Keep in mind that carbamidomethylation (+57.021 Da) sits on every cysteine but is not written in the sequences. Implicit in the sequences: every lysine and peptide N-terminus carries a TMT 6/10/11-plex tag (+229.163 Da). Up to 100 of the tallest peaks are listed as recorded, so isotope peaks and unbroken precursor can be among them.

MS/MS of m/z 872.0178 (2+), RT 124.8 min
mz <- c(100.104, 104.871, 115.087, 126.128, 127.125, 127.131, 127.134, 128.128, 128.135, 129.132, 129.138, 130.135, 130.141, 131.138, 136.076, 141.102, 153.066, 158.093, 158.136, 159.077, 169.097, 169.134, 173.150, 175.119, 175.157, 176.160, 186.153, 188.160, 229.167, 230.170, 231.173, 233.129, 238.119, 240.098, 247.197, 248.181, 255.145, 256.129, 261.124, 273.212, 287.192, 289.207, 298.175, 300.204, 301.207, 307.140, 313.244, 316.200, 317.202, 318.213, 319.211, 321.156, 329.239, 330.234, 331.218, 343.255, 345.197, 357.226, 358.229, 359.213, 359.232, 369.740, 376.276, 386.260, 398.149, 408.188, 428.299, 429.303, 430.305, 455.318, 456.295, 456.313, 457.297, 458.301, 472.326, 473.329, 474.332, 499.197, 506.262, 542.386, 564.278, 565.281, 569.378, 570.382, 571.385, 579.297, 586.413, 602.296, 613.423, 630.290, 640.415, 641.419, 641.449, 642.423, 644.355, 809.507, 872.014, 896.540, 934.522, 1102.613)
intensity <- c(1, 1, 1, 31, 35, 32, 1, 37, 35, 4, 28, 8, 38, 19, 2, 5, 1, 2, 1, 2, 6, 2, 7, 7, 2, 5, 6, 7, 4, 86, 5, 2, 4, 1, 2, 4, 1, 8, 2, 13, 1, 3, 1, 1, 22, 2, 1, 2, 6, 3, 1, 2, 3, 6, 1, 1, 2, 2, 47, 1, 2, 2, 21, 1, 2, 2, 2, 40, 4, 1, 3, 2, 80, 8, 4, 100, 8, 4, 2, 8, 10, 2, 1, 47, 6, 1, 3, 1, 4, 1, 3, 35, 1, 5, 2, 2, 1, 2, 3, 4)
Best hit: AGVIAPASCTIPK [0.99]
Chemical formula: C72[13C]8H137N17[15N]2O21S | Theoretical neutral mass: 1742.0166 Da | Share of listed intensity explained: 86% | Measured neutral mass: 1742.021 Da
Labelled peaks:
mz,ion
473.329,y2
230.170,whole tag
457.297,b3
570.382,b4
358.229,b2
429.303,a3
130.141,reporter ion
128.128,reporter ion
128.135,reporter ion
641.419,b5
127.125,reporter ion
127.131,reporter ion
126.128,reporter ion
129.138,reporter ion
301.207,b1
376.276,y1
131.138,reporter ion
273.212,a1
542.386,a4
130.135,reporter ion
474.332,y2 iso1
256.129,int PAS
458.301,b3 iso1
571.385,b4 iso1
169.097,int AP
330.234,a2
642.423,b5 iso1
231.173,whole tag iso1
141.102,int AP-CO
129.132,reporter ion
1102.613,y8
430.305,a3 iso1
238.119,int PAS-H2O
613.423,a5
586.413,y3
934.522,y6
359.232,b2 iso1
809.507,b7
159.077,int AS
896.540,b8
630.290,int PASCTI
455.318,y2-H2O
872.014,prec++
127.134,reporter ion

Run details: The analysed material came from Emiliania huxleyi. Digested with trypsin. Fragmentation: HCD; instrument: Q Exactive HF.